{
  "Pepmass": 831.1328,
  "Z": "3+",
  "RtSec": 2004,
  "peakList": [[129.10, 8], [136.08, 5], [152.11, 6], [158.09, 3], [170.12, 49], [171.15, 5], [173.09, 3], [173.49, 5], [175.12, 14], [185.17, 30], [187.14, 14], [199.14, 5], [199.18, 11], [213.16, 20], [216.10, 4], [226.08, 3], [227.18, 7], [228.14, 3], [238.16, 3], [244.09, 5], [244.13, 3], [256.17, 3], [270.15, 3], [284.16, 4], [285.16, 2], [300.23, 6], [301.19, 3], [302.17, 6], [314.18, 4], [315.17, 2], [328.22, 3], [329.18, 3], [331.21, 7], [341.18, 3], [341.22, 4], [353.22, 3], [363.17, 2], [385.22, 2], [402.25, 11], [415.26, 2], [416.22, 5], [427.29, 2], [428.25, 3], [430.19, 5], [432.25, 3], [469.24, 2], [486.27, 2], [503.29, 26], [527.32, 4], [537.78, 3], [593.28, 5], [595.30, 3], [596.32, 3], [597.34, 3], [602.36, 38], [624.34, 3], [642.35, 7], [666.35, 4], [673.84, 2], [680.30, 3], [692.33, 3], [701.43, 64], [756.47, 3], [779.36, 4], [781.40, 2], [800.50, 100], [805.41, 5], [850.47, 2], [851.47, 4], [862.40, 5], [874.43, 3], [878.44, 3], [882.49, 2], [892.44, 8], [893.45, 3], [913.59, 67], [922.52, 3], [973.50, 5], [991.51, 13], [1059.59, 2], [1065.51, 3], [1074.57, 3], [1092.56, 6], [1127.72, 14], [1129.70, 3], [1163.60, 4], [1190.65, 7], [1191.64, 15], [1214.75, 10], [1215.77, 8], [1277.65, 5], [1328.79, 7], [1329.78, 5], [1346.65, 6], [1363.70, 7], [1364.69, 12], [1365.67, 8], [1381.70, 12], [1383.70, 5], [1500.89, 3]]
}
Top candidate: IVADKDYSVTANSK[hydroxyisobutyryl]IVVVTAGVR
How sure: strong
Chemical formula: C110H187N29O36 | Explained intensity: 67% | Cleavages seen: 18 of 22 | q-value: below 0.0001 | Protein: L-lactate dehydrogenase B chain (Ldhb, P16125)
Assignments: 136.08 = imm. Y; 158.09 = y1-17; 171.15 = internal-VV-28; 173.09 = internal-TA; 175.12 = y1; 185.17 = a2; 199.14 = internal-VV; 213.16 = b2; 228.14 = internal-AGV; 244.13 = internal-DK; 284.16 = internal-SK[hydroxyisobutyryl]-18; 300.23 = internal-K[hydroxyisobutyryl]I-28; 302.17 = internal-SK[hydroxyisobutyryl]; 314.18 = y3-17; 315.17 = internal-ADK; 328.22 = internal-K[hydroxyisobutyryl]I; 329.18 = internal-VTAG; 331.21 = y3; 385.22 = y4-17; 402.25 = y4; 415.26 = internal-SK[hydroxyisobutyryl]I; 416.22 = internal-NSK[hydroxyisobutyryl]; 427.29 = internal-K[hydroxyisobutyryl]IV; 430.19 = internal-ADKD; 486.27 = y5-17; 503.29 = y5; 527.32 = b5; 537.78 = b10-18^2; 602.36 = y6; 624.34 = b6-18; 642.35 = b6; 673.84 = b13-18^2; 701.43 = y7; 781.40 = b14-17^2; 800.50 = y8; 805.41 = b7; 874.43 = b8-18; 892.44 = b8; 913.59 = y9; 973.50 = b9-18; 991.51 = b9; 1092.56 = b10; 1127.72 = y10; 1163.60 = b11; 1214.75 = y11; 1277.65 = b12; 1328.79 = y12; 1346.65 = b13-18; 1364.69 = b13; 1500.89 = y14

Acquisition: Material from Mus musculus was analysed. The study examines how lactate accumulating during the ischemia stage of ischemic stroke affects brain injury through protein lysine lactylation. Label-free proteome and lactylproteome profiling compared mouse ischemic cortex from sham mice, mice after 6 h ischemia, and mice after 1.5 h ischemia plus 24 h reperfusion, with three replicates per group. Cleaved with trypsin. Peptides were fragmented with HCD and the spectra were recorded on Q Exactive Plus.